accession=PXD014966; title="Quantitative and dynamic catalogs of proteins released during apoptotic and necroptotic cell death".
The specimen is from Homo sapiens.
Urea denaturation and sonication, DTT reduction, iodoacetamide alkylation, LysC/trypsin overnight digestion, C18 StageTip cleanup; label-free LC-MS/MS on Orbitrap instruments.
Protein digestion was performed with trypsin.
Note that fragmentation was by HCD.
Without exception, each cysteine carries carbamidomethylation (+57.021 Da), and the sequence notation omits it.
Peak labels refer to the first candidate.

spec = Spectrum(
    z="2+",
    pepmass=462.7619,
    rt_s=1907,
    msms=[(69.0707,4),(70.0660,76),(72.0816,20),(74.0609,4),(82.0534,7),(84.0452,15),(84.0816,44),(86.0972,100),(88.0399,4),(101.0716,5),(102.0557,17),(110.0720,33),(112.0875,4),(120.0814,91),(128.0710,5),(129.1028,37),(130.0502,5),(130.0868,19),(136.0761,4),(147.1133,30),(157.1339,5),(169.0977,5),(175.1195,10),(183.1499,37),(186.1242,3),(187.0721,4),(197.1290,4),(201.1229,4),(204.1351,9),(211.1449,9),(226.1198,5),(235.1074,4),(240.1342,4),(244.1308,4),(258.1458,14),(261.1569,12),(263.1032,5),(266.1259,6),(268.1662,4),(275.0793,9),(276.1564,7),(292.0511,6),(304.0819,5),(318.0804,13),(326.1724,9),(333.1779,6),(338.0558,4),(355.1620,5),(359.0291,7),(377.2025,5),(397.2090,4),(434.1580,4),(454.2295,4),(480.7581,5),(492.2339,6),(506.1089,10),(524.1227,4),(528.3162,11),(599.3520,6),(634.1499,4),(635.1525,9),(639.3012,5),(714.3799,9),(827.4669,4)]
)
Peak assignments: 147.1133 [y1], 261.1569 [y2], 528.3162 [y5], 599.3520 [y6], 714.3799 [y7], 827.4669 [y8], 211.1449 [b2], 326.1724 [b3], 397.2090 [b4], 129.1028 [y1-H2O], 130.0868 [y1-NH3], 244.1308 [y2-NH3], 183.1499 [a2], 169.0977 [int. AP], 187.0721 [int. DA], 240.1342 [int. APA], 268.1662 [int. PAV], 355.1620 [int. DAPA], 70.0660 [Imm-P], 72.0816 [Imm-V], 84.0816 [Imm-K-NH3], 86.0972 [Imm-L/I], 88.0399 [Imm-D]
Possible peptides:
#1 PLDAPAVNK - 0.99
Mods: none | Molecular formula: C41H69N11O13 | Monoisotopic mass: 923.5076 Da | Intensity explained: 55% | Cleavages seen: 6 of 8 | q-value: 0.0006 | Protein: Protein Wiz (WIZ, O95785) | Observed mass: 923.509 Da | Stretches of unproven order: P5-V7